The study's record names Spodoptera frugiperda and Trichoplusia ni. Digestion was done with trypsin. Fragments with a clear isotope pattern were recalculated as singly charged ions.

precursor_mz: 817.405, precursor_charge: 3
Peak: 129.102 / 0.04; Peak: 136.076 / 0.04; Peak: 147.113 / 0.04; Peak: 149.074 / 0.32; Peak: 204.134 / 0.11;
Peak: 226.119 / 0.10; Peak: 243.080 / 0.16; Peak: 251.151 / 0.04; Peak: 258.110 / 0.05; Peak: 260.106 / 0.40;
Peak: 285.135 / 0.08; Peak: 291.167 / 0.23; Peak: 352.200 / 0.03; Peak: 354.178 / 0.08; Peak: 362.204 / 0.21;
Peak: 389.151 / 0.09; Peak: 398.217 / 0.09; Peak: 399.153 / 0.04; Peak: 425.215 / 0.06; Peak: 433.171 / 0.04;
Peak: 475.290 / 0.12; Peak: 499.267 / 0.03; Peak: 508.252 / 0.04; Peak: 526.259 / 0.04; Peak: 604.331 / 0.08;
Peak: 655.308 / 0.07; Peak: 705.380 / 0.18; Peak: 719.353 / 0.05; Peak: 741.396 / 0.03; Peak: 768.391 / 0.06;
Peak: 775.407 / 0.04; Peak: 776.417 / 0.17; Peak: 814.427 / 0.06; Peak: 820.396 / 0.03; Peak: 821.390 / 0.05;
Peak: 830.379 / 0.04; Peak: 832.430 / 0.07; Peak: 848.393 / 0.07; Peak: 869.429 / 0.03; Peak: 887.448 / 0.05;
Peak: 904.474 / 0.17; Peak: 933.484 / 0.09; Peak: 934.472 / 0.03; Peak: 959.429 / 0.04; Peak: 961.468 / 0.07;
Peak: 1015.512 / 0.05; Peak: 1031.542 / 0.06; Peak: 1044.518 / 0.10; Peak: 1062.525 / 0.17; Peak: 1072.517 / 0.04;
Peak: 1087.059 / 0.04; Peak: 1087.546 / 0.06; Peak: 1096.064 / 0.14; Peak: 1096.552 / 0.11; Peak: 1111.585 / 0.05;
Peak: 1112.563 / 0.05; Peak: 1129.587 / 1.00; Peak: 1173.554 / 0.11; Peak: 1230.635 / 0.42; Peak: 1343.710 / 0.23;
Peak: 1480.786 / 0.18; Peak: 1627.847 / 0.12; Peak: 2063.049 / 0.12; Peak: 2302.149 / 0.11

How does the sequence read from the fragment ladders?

Since the precursor at m/z 817.405 has charge 3+, its neutral mass is 2449.193 Da.

y ladder (C-terminus first), start = water + proton (19.018):
y1 147.113: +128.095 = K
y2 204.134: +57.021 = G
y3 291.167: +87.033 = S
y4 362.204: +71.037 = A
y5 475.290: +113.086 = L/I
y6 604.331: +129.041 = E
y7 705.380: +101.049 = T
y8 776.417: +71.037 = A
y9 904.474: +128.057 = Q
y11 1129.587: +225.113 = a gap, perhaps P + Q
y12 1230.635: +101.048 = T
y13 1343.710: +113.075 = L/I
y14 1480.786: +137.076 = H
y15 1627.847: +147.061 = F
Remainder from the last y ion to MH+: 822.35 = an unresolved gap

From the N-terminus, the b series, with one proton (1.007) as its origin:
b2 260.106: +259.099 = a gap, perhaps C(+57.02) + V, or M + Q
b3 389.151: +129.045 = E

Between the cleavages of b 389.151 and y 1627.847, by the precursor mass: 434.21 = an unresolved gap

Result: <gap 259.099>E<gap 434.21>FHLT<gap 225.113>QATELASGK, incomplete where a mass is shown. Each L may be isoleucine.

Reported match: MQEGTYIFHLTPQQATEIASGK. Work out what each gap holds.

The gap of 259.099 is MQ, calculated 259.099.
The gap of 434.21 is GTYI, calculated 434.217.
The gap of 225.113 is PQ, calculated 225.111.
Total: 2449.195 Da calculated, 2449.193 Da from the precursor.

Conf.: near certain
Fragment ions: {"129.102": "y1-H2O", "136.076": "immonium Y", "147.113": "y1", "204.134": "y2", "226.119": "int(PQ)", "243.080": "b2-NH3", "251.151": "int(HL)", "258.110": "int(QE)", "260.106": "b2", "285.135": "int(FH)", "291.167": "y3", "352.200": "int(HLT)", "354.178": "int(PQQ)", "362.204": "y4", "389.151": "b3", "398.217": "int(IFH)", "425.215": "int(PQQA)", "475.290": "y5", "499.267": "int(FHLT)", "508.252": "y10-NH3^2", "526.259": "int(PQQAT)", "604.331": "y6", "655.308": "int(PQQATE)", "705.380": "y7", "776.417": "y8", "814.427": "y15^2", "887.448": "y9-NH3", "904.474": "y9", "1015.512": "y10-NH3", "1031.542": "y19^2", "1087.059": "y20-H2O^2", "1087.546": "y20-NH3^2", "1096.064": "y20^2", "1111.585": "y11-H2O", "1112.563": "y11-NH3", "1129.587": "y11", "1230.635": "y12", "1343.710": "y13", "1480.786": "y14", "1627.847": "y15", "2302.149": "y21-NH3"}